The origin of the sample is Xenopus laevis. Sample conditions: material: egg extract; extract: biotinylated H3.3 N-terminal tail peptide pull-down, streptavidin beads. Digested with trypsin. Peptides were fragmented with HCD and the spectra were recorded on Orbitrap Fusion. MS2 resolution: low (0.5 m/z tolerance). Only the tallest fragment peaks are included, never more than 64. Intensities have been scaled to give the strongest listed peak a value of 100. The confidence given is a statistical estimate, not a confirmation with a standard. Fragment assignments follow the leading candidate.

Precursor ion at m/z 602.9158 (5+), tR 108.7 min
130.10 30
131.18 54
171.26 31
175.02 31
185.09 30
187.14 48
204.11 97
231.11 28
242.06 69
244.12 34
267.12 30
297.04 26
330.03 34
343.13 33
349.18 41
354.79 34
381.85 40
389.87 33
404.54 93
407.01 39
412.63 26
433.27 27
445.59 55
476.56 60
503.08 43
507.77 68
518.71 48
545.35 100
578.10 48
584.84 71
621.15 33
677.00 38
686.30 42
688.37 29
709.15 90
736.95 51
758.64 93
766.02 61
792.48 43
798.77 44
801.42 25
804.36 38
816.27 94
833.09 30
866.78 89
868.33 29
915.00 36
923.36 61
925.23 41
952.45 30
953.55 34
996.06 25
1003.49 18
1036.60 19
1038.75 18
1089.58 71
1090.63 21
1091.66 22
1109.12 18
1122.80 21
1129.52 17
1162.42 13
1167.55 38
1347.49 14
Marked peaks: {"y2": 204.11, "y5": 503.08, "y9": 952.45, "y10": 1089.58, "y13^2": 709.15, "y14^2": 758.64, "y15^2": 816.27, "y16^2": 866.78, "y16^3": 578.10, "y17^2": 923.36, "b2": 242.06, "b6^2": 354.79, "b20^2": 1129.52, "b7^2 or y4": 404.54, "y10 13C": 1090.63}
Shortlist:
1) LQVEHTVTEEITDVDLVHAQIHVAEGK [firm]
Elemental formula: C131H212N36O45
Calculated monoisotopic mass: 3009.5407 Da
Bonds covered: 12 of 26
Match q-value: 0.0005
Neutral mass: 3009.543 Da